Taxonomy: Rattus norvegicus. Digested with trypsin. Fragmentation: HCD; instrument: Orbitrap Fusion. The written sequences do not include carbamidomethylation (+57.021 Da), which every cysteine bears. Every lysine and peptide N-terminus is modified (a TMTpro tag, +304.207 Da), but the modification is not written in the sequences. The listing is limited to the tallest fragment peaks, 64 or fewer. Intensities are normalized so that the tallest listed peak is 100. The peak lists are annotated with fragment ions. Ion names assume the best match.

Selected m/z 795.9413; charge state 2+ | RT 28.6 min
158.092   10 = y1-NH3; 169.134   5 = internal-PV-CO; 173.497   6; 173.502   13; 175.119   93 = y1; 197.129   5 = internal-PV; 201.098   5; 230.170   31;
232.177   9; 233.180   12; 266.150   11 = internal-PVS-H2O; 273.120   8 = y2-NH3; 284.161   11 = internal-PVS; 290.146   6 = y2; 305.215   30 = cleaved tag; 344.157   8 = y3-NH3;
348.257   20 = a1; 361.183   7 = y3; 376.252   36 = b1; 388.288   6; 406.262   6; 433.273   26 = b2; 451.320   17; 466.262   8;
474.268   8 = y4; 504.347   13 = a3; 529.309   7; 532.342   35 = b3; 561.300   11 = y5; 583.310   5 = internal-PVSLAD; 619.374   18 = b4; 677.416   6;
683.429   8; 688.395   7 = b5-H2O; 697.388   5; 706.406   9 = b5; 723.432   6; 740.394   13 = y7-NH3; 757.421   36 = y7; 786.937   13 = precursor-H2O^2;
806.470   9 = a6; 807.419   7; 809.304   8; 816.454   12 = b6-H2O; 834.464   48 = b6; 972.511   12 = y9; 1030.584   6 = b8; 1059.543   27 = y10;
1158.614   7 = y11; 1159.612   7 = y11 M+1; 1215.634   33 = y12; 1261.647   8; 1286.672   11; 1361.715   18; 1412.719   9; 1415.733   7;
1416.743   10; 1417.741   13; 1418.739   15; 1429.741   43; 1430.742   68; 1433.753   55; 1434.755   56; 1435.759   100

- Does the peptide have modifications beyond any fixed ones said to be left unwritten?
  No modification to report.

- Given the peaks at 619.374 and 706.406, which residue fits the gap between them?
  A gap of 87.032 fits serine (S), residue mass 87.032.

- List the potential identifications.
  {"AGVSSQPVSLADR": "99%"}